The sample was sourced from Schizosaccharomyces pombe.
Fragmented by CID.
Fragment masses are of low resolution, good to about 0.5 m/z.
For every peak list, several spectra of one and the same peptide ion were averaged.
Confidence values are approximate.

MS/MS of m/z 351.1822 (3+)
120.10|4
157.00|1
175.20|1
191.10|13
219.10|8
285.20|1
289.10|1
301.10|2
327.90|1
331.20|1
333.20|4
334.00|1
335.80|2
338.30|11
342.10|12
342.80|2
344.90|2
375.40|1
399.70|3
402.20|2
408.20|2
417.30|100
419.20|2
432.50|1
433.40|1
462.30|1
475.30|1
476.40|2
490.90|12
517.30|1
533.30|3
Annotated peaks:
- imm. F, 120.10
- a2, 191.10
- b2, 219.10
- y6^2, 335.80
- y7-H2O^2, 408.20
- y7^2, 417.30
- y8^2, 490.90
- y5, 533.30
Leading candidate: AFYHAISSR
ID confidence: almost certain
Modified residues: none
Chemical formula: C48H70N14O13
Calculated monoisotopic mass: 1050.5247 Da
Explained intensity: 71%
Protein's organism: Schizosaccharomyces pombe
Residues whose order the peaks leave open: A5-R9